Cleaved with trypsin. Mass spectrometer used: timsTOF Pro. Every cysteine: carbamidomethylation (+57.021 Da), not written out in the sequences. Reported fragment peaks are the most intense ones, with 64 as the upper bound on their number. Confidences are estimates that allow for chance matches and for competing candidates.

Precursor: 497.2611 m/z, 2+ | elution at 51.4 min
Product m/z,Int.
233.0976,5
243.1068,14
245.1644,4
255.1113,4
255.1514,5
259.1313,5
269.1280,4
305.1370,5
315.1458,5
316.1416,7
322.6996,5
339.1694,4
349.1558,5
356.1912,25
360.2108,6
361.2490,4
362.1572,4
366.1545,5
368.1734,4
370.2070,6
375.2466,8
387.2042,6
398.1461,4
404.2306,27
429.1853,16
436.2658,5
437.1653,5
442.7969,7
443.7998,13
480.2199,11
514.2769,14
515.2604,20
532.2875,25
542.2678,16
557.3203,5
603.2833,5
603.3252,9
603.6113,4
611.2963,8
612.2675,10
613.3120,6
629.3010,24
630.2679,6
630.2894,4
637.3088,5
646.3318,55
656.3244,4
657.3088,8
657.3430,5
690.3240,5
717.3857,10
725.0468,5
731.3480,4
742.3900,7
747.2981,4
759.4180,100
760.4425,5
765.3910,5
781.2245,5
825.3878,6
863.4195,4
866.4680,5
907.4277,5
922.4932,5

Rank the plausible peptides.
AYLNQWAK - 0.99

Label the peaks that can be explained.
mz,ion
404.2306,y3
532.2875,y4
646.3318,y5
759.4180,y6
387.2042,y3-NH3
514.2769,y4-H2O
515.2604,y4-NH3
629.3010,y5-NH3
742.3900,y6-NH3
315.1458,int(QW)
356.1912,int(LNQ)

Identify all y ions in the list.
y3, y4, y5 and y6.

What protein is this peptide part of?
Uncharacterized pyrophosphatase/phosphodiesterase C725.05c (SPBC725.05c, O94323), residues 21 to 28.

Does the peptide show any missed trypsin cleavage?
None.

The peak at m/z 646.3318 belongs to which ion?
The ion y5 gives the peak at m/z 646.3318; it corresponds to the last 5 residues (NQWAK), charge 1+.